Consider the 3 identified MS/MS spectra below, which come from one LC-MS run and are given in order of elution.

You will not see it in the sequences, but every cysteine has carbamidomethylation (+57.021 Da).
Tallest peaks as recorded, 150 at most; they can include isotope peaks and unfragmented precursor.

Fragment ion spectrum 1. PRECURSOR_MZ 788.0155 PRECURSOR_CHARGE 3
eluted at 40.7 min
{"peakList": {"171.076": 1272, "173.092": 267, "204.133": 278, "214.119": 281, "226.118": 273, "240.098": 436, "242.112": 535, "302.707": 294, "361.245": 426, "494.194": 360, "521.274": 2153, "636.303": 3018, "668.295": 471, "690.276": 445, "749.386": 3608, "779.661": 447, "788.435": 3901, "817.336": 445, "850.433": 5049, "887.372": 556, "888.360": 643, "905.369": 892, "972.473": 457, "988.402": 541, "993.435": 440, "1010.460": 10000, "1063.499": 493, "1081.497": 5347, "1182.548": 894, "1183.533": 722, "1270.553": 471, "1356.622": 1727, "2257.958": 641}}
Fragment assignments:
  173.09 internal AT
  361.25 y3
  521.27 y4
  636.30 y5
  749.39 y6
  850.43 y7
  887.37 b9-H2O
  888.36 b9-NH3
  905.37 b9
  988.40 b10-H2O
  993.44 y8-NH3
  1010.46 y8
  1063.50 y9-H2O
  1081.50 y9
  1182.55 y10
  1356.62 y12
Call: VGCTNTNSATSSTACTLDCTLK, 90%
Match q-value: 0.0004
Precursor neutral mass: 2361.025 Da

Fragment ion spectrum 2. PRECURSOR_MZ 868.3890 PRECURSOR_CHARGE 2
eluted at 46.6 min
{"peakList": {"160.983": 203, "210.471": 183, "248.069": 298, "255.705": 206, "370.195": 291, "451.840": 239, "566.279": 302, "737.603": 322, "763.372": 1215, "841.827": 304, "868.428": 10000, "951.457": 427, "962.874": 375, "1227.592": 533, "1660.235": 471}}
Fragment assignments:
  248.07 b2
  763.37 y6
  951.46 y8
  1227.59 y10
Call: SCNFYLSTPNQNYK, 90%
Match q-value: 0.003
Precursor neutral mass: 1734.763 Da

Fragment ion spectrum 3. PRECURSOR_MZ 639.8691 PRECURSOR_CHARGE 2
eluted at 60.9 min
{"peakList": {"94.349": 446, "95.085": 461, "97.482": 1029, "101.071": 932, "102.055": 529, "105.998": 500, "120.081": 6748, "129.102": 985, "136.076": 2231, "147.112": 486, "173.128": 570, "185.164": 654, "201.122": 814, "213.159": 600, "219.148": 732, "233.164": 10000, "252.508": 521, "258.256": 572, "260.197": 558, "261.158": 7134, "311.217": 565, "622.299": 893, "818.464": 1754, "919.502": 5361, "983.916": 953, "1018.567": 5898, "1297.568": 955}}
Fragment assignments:
  120.08 F immonium
  129.10 y1-H2O
  147.11 y1
  173.13 internal VT-CO
  201.12 internal VT
  233.16 a2
  260.20 y2
  261.16 b2
  818.46 y8
  919.50 y9
  1018.57 y10
Call: IFVTSDAATILK, 90%
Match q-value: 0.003
Precursor neutral mass: 1277.724 Da

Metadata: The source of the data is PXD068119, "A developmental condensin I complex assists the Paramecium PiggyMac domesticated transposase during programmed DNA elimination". The sample was prepared from Paramecium tetraurelia. The study asks how the Paramecium PiggyMac (Pgm) domesticated transposase and its PgmL partners are targeted during programmed DNA elimination. Proximity labelling proteomes of Pgm and PgmL4a revealed condensin I subunits, and immunoprecipitations of a developmental condensin tested its physical links to the cleavage machinery. Cleavage enzyme: trypsin. Which instrument? timsTOF Pro 2.